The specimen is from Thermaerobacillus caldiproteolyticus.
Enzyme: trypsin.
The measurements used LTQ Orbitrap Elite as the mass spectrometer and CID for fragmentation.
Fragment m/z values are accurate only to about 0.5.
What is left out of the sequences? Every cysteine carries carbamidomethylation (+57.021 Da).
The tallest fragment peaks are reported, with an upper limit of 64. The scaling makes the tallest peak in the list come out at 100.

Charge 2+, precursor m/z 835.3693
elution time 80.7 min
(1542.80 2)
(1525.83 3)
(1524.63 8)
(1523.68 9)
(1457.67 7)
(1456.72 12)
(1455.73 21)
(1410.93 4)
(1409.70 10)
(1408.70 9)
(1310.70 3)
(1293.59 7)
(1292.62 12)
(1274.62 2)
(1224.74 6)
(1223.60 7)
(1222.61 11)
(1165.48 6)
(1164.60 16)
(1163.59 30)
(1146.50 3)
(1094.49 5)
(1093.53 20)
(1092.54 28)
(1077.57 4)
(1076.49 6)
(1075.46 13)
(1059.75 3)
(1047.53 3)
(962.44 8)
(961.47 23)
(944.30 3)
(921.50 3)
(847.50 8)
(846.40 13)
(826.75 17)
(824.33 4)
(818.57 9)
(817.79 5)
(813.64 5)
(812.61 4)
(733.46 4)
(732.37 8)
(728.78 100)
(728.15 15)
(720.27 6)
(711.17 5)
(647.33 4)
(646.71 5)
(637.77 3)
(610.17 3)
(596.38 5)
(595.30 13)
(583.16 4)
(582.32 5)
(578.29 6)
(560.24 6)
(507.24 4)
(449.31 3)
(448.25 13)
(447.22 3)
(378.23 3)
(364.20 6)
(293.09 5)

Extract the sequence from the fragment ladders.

A neutral mass of 1668.724 Da follows from the precursor at m/z 835.3693 with charge 2+.

In the y series, reading runs from the C-terminus and begins at water plus a proton (19.018):
y ion 448.25: +429.23 = an unassigned stretch
y ion 595.30: +147.05 = F
y ion 732.37: +137.07 = H
y ion 846.40: +114.03 = N
y ion 961.47: +115.07 = D
y ion 1092.54: +131.07 = M
y ion 1163.59: +71.05 = A
y ion 1292.62: +129.03 = E
y ion 1455.73: +163.11 = Y
Gap from the last y ion to MH+: 214.00 = perhaps D + V, or L/I + T (order unknown)

b series, reading in from the N-terminus, initial value a proton (1.007):
b ion 378.23: +377.22 = an unassigned stretch
b ion 507.24: +129.01 = E
b ion 824.33: +317.09 = perhaps M + W (order unknown)
b ion 1075.46: +251.13 = perhaps H + N (order unknown)
b ion 1222.61: +147.15 = F
b ion 1408.70: +186.09 = W
b ion 1523.68: +114.98 = D
Subtracting water and the last b ion from MH+: 128.04 = K/Q

Putting the steps together: [214.00 Da]YEAMDNHFWD(K/Q). This is not a full sequence.

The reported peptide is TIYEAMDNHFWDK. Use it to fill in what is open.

214.00 = TI (calculated 214.132)
The peptide's calculated mass is 1668.724 Da.

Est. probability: 99%
Marked peaks:
m/z 448.25: y3
m/z 595.30: y4
m/z 732.37: y5
m/z 846.40: y6
m/z 961.47: y7
m/z 1092.54: y8
m/z 1163.59: y9
m/z 582.32: y9 2+
m/z 1292.62: y10
m/z 1455.73: y11
m/z 728.78: y11 2+
m/z 378.23: b3
m/z 507.24: b4
m/z 824.33: b7
m/z 1075.46: b9
m/z 1222.61: b10
m/z 1408.70: b11
m/z 1523.68: b12
m/z 1146.50: y9-NH3
m/z 1274.62: y10-H2O
m/z 560.24: b5-H2O
m/z 921.50: b8-NH3
m/z 1047.53: a9
m/z 826.75: precursor-H2O 2+
m/z 449.31: y3 isotope
m/z 596.38: y4 isotope
m/z 733.46: y5 isotope
m/z 847.50: y6 isotope
m/z 962.44: y7 isotope
m/z 1076.49: b9 isotope
m/z 1093.53: y8 isotope
m/z 1164.60: y9 isotope
m/z 1223.60: b10 isotope
m/z 1293.59: y10 isotope
m/z 1456.72: y11 isotope
m/z 1524.63: b12 isotope